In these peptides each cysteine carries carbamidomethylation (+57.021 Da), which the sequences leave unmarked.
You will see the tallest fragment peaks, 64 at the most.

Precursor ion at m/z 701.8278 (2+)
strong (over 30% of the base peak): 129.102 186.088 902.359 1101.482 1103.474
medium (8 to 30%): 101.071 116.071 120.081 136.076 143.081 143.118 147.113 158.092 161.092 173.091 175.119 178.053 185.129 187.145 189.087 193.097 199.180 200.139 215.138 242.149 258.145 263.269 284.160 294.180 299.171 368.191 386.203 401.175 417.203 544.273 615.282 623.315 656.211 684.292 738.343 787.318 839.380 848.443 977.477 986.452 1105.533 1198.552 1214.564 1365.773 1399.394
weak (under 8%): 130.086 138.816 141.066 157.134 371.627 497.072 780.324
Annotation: 101.071 -> immonium Q | 120.081 -> immonium F | 129.102 -> y1-H2O | 130.086 -> y1-NH3 | 136.076 -> immonium Y | 147.113 -> y1 | 161.092 -> a2 | 189.087 -> b2 | 258.145 -> y2-NH3 | 284.160 -> b3-H2O | 417.203 -> b4 | 623.315 -> y5 | 738.343 -> y6 | 839.380 -> y7 | 986.452 -> y8 | 1101.482 -> y9 | 1214.564 -> y10
Sequence: STIDFTDANYQK (confidence 50%); alternatively STLDFTDANYQK (confidence 50%)
These differ only by I and L, which have the same mass.
Observed mass: 1401.641 Da

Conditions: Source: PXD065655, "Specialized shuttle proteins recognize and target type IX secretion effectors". Species sampled: Flavobacterium johnsoniae. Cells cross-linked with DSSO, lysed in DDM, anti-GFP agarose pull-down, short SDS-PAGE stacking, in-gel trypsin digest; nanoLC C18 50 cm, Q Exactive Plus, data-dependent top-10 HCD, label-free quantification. Enzyme: trypsin. The instrument in this experiment was Q Exactive Plus. Fragment m/z values are singly charged equivalents where a charge could be assigned, and as recorded otherwise.